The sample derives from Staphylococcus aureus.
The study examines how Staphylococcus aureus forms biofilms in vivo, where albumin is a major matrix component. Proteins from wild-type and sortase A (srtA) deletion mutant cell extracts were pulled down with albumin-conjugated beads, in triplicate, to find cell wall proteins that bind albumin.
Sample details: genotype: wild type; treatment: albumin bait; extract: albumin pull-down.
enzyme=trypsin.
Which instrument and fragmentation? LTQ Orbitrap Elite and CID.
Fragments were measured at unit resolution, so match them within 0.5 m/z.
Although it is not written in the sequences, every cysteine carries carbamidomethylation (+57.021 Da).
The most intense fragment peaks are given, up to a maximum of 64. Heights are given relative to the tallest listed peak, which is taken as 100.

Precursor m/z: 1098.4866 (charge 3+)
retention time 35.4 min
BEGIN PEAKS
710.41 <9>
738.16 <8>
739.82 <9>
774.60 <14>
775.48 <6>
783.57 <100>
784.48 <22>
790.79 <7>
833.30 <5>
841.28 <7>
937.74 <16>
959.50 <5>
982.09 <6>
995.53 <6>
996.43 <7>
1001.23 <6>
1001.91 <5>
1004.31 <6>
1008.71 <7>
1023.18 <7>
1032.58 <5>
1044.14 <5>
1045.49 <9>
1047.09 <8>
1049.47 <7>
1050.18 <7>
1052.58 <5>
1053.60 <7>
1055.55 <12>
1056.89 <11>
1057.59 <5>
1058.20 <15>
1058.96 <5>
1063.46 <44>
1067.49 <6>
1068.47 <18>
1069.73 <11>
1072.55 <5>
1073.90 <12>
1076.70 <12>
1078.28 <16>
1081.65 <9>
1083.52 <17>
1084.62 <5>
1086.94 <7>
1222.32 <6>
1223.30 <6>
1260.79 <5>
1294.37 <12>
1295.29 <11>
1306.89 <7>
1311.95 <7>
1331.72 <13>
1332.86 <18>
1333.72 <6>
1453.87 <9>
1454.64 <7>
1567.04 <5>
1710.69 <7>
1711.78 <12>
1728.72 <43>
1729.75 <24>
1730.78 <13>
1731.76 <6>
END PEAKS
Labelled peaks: 937.74: y8, 1260.79: y10 +CY, 1331.72: y11 +A, 783.57: y13++ +PH, 841.28: y14++ +D, 1078.28: y18++, 1294.37: y21++ +E[+14.0157]EC, 1055.55: y26+++, 1728.72: b14, 982.09: b16++ +PH, 1453.87: b24++, 1083.52: y9-NH3, 774.60: y13-H2O++, 1710.69: b14-H2O, 1084.62: y9-NH3 isotope, 1729.75: b14 isotope
Assignment: EYEATLE[+14.0157]ECCAKDDPHACYSTVFDKLK [15%] / EYEATLEE[+14.0157]CCAKDDPHACYSTVFDKLK [10%]
Positional isomers that this scan does not fully resolve.
Neutral mass: 3292.438 Da